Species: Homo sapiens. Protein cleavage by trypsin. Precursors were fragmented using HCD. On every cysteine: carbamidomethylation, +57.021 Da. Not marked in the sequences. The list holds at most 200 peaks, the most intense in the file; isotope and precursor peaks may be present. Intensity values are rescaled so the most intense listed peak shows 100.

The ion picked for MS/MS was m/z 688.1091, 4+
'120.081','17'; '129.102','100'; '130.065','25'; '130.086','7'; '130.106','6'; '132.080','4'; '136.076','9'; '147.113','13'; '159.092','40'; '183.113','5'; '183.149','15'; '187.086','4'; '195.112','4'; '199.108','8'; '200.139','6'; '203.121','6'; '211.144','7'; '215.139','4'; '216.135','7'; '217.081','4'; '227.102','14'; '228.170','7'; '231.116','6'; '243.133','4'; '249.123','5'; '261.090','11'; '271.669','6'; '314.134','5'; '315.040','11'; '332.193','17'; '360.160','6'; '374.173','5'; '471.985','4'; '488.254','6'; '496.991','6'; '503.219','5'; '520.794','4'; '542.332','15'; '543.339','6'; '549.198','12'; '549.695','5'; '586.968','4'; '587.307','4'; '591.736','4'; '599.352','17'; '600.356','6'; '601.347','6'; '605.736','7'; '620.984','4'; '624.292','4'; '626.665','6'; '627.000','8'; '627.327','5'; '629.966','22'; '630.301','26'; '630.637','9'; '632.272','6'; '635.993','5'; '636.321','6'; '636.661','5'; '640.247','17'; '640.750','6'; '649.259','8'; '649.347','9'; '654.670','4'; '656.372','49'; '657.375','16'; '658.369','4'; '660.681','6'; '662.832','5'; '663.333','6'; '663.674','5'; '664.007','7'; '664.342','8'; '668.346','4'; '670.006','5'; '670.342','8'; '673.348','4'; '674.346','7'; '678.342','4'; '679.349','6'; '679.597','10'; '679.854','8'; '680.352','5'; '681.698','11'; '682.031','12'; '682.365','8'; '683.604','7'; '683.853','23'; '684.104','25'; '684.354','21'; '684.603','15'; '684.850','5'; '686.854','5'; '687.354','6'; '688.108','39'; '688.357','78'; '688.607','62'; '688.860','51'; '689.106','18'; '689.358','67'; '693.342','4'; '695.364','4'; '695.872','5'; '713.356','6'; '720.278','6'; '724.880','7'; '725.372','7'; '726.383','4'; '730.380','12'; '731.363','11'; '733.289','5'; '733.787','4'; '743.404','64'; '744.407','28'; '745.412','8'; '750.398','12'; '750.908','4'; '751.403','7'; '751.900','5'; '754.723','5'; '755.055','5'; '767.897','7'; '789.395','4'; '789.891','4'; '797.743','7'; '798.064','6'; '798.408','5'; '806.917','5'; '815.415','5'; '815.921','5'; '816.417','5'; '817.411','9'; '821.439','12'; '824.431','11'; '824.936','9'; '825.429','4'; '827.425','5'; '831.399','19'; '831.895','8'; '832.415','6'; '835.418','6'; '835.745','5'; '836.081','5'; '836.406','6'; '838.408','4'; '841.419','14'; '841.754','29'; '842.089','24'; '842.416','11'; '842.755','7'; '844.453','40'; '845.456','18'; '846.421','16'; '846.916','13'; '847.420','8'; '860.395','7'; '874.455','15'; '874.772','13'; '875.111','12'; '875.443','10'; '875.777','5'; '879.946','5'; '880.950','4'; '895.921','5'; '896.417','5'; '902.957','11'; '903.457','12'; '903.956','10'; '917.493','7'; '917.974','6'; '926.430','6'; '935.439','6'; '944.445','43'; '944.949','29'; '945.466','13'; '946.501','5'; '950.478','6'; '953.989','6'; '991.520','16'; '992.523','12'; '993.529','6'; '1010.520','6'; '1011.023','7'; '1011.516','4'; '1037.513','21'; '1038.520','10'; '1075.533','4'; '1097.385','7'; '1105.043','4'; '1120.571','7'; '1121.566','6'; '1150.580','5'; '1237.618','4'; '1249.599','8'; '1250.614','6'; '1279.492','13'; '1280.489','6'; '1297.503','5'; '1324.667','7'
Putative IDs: {"KVMELESKLNEAKEEFTSGGPLGQK": "very high, 99%"}
Modified residues: none | Mass error: +2.5 ppm | Cleavages seen: 19 of 24 | From protein: Platelet-activating factor acetylhydrolase IB subunit beta (PAFAH1B1, P43034) | Organism: Homo sapiens | Observed mass: 2748.407 Da | Order not shown by the fragments: K1-V2, L5-E6, A12-K13, P21-L22, G23-Q24
Peak annotations: 120.081 [immonium F]; 129.102 [y1-H2O]; 130.086 [y1-NH3]; 130.106 [y1-H2O M+1]; 147.113 [y1]; 211.144 [b2-NH3]; 228.170 [b2]; 271.669 [y5++]; 332.193 [y3]; 360.160 [internal VME]; 374.173 [internal MEL]; 488.254 [b4]; 503.219 [internal MELE]; 520.794 [b9-H2O++]; 542.332 [y5]; 543.339 [y5 M+1]; 586.968 [b15+++]; 587.307 [b15+++ M+1]; 599.352 [y6]; 600.356 [y6 M+1]; 635.993 [b16+++]; 656.372 [y7]; 657.375 [y7 M+1]; 678.342 [b12-NH3++]; 683.604 [precursor-H2O++++]; 683.853 [precursor-NH3++++]; 684.104 [precursor-NH3++++ M+1]; 684.354 [precursor-NH3++++ M+2]; 684.603 [precursor-NH3++++ M+3]; 688.108 [precursor++++]; 688.357 [precursor++++ M+1]; 688.607 [precursor++++ M+2]; 688.860 [precursor++++ M+3]; 713.356 [b6-NH3]; 724.880 [y14++]; 730.380 [b6]; 743.404 [y8]; 744.407 [y8 M+1]; 745.412 [y8 M+2]; 754.723 [y21+++]; 755.055 [y21+++ M+1]; 789.395 [y15++]; 789.891 [y15++ M+1]; 797.743 [y22+++]; 806.917 [b14-NH3++]; 817.411 [b7]; 827.425 [y9-NH3]; 841.419 [y23+++]; 841.754 [y23+++ M+1]; 842.089 [y23+++ M+2]; 842.416 [y23+++ M+3]; 844.453 [y9]; 845.456 [y9 M+1]; 846.421 [y16++]; 846.916 [y16++ M+1]; 847.420 [y16++ M+2]; 879.946 [b15++]; 902.957 [y17++]; 903.457 [y17++ M+1]; 903.956 [y17++ M+2]; 991.520 [y10]; 992.523 [y10 M+1]; 993.529 [y10 M+2]; 1010.520 [y19++]; 1011.023 [y19++ M+1]; 1011.516 [y19++ M+2]; 1120.571 [y11]; 1121.566 [y11 M+1]; 1249.599 [y12]